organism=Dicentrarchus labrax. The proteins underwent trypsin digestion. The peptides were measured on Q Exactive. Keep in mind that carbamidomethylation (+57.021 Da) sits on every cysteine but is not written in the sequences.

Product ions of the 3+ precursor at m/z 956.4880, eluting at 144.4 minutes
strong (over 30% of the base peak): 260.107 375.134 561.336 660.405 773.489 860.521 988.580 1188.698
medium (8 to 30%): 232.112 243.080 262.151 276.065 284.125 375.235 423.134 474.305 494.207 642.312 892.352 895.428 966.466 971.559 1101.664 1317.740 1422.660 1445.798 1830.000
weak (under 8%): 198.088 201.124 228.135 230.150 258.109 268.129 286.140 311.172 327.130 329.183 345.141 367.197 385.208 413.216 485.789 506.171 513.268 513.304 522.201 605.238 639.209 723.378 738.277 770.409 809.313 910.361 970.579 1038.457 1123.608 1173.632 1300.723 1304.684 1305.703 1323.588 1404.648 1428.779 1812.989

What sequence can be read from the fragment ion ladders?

The precursor is at m/z 956.4880, its charge is 3+, and its neutral mass is 2866.442 Da.

Stepping through the y ions from the C-terminus, beginning from water plus a proton (19.018):
y2 262.151: +243.133 = a gap that could be D + K, or R + S
y3 375.235: +113.084 = L/I
y4 474.305: +99.070 = V
y5 561.336: +87.031 = S
y6 660.405: +99.069 = V
y7 773.489: +113.084 = L/I
y8 860.521: +87.032 = S
y9 988.580: +128.059 = Q
y10 1101.664: +113.084 = L/I
y11 1188.698: +87.034 = S
y12 1317.740: +129.042 = E
y13 1445.798: +128.058 = Q
y? 1830.000: +384.202 = a gap (residues unknown)
From the final y ion to the full peptide (MH+): 1037.45 = a gap (residues unknown)

Series: b; read from: N-terminus; start: a proton (1.007):
b2 260.107: +259.100 = a gap that could be C(+57.02) + V, or M + Q
b3 375.134: +115.027 = D
b4 522.201: +147.067 = F
b6 738.277: +216.076 = a gap that could be D + T, or E + S
b7 809.313: +71.036 = A
b8 910.361: +101.048 = T
b9 1038.457: +128.096 = K
b? 1323.588: +285.131 = a gap that could be E + R, or V + W
b? 1422.660: +99.072 = V

Reading, N- to C-terminus: <gap 259.100>DF<gap 216.076>ATK<gap 285.131>VQESLQSLVSVL<gap 243.133> (unresolved stretches are given as masses). Each L may be isoleucine.

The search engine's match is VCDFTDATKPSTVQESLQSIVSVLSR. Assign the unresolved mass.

Gap 259.100 -> VC[Carbamidomethyl] (259.099)
Gap 216.076 -> TD (216.075)
Gap 285.131 -> PST (285.132)
Gap 243.133 -> SR (243.133)
Its calculated mass is 2866.438 Da, and the precursor gives 2866.442.

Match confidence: very strong
Ions assigned: {"201.124": "internal-TV", "228.135": "internal-VQ", "230.150": "internal-TK", "232.112": "a2+", "258.109": "internal-QE", "260.107": "b2+", "262.151": "y2+", "268.129": "internal-PST-H2O", "276.065": "internal-CD", "286.140": "internal-PST", "311.172": "internal-TVQ-H2O", "327.130": "internal-QES-H2O", "329.183": "internal-TVQ", "345.141": "internal-QES", "375.134": "b3+", "375.235": "y3+", "385.208": "internal-PSTV", "423.134": "internal-CDF", "474.305": "y4+", "485.789": "y9-H2O++", "494.207": "a4+", "513.268": "internal-PSTVQ", "522.201": "b4+", "561.336": "y5+", "605.238": "b5-H2O+", "642.312": "internal-PSTVQE", "660.405": "y6+", "738.277": "b6+", "773.489": "y7+", "809.313": "b7+", "860.521": "y8+", "892.352": "b8-H2O+", "910.361": "b8+", "971.559": "y9-NH3+", "988.580": "y9+", "1038.457": "b9+", "1101.664": "y10+", "1173.632": "y22++", "1188.698": "y11+", "1300.723": "y12-NH3+", "1304.684": "y24++", "1317.740": "y12+", "1323.588": "b12+", "1404.648": "b13-H2O+", "1422.660": "b13+", "1428.779": "y13-NH3+", "1445.798": "y13+", "1830.000": "y17+"}